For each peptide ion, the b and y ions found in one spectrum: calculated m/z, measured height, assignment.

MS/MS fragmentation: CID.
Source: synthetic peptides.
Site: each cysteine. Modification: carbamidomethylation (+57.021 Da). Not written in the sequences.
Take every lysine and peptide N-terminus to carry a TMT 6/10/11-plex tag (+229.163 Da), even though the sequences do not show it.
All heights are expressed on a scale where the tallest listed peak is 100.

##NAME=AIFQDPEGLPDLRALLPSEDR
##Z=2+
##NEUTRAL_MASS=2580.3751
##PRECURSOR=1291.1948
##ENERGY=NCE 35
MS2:
414.291=4 [b2]
561.360=4 [b3]
585.336=4 [y10^2]
603.273=3 [y5]
689.418=5 [b4]
716.357=1 [y6]
776.428=3 [y14^2]
804.445=100 [b5]
829.441=1 [y7]
889.476=28 [y16^2]
900.479=3 [y8]
901.498=2 [b6]
1030.541=8 [b7]
1038.588=1 [b17^2]
1056.580=2 [y9]
1082.104=1 [b18^2]
1087.562=2 [b8]
1146.625=1 [b19^2]
1169.664=19 [y10]
1200.646=5 [b9]
1412.726=23 [b11]
1551.849=3 [y14]
1681.911=1 [b13]
1777.944=28 [y16]
1866.032=1 [b15]
1979.116=1 [b16]

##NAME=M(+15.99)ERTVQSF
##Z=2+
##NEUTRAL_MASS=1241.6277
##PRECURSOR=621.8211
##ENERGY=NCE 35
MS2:
253.118=30 [y2]
377.206=8 [b1]
381.177=11 [y3]
382.202=24 [b4^2]
431.736=9 [b5^2]
433.722=2 [y7^2]
480.245=7 [y4]
495.766=62 [b6^2]
506.248=33 [b2]
539.282=100 [b7^2]
581.293=100 [y5]
662.349=10 [b3]
737.394=59 [y6]
763.397=13 [b4]
862.465=15 [b5]
866.437=20 [y7]
990.524=14 [b6]
1077.556=3 [b7]

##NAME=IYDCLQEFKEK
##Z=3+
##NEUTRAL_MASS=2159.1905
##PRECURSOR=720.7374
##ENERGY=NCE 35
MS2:
343.254=14 [b1]
376.276=21 [y1]
431.792=5 [y3^2]
505.318=38 [y2]
506.318=13 [b2]
569.847=10 [y5^2]
621.345=60 [b3]
633.877=10 [y6^2]
690.419=23 [y7^2]
770.434=100 [y8^2]
781.375=12 [b4]
828.447=17 [b9^2]
862.576=8 [y3]
892.968=20 [b10^2]
894.459=19 [b5]
909.479=66 [y10^2]
1009.645=10 [y4]
1022.518=7 [b6]
1138.687=6 [y5]
1151.560=12 [b7]
1266.746=3 [y6]
1298.629=2 [b8]

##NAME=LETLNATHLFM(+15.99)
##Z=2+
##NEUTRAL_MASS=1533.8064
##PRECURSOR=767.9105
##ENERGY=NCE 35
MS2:
313.122=5 [y2]
343.254=5 [b1]
426.206=4 [y3]
472.297=5 [b2]
481.742=3 [y8^2]
532.266=5 [y9^2]
555.311=42 [b8^2]
563.265=8 [y4]
573.345=5 [b3]
596.787=3 [y10^2]
611.853=100 [b9^2]
664.312=5 [y5]
685.388=69 [b10^2]
686.429=23 [b4]
735.349=43 [y6]
800.472=7 [b5]
849.392=3 [y7]
871.509=11 [b6]
962.476=3 [y8]
972.556=23 [b7]
1063.524=3 [y9]
1109.615=7 [b8]
1192.567=4 [y10]
1222.699=5 [b9]

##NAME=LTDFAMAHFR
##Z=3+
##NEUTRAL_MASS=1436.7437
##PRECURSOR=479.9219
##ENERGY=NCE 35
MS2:
175.119=5 [y1]
230.127=14 [y3^2]
322.187=23 [y2]
331.166=27 [y5^2]
343.254=2 [b1]
366.684=14 [y6^2]
440.218=50 [y7^2]
444.302=2 [b2]
459.246=56 [y3]
530.283=75 [y4]
548.256=1 [y9^2]
559.329=100 [b3]
661.324=53 [y5]
706.397=47 [b4]
732.361=10 [y6]
777.434=67 [b5]
908.475=8 [b6]
979.512=6 [b7]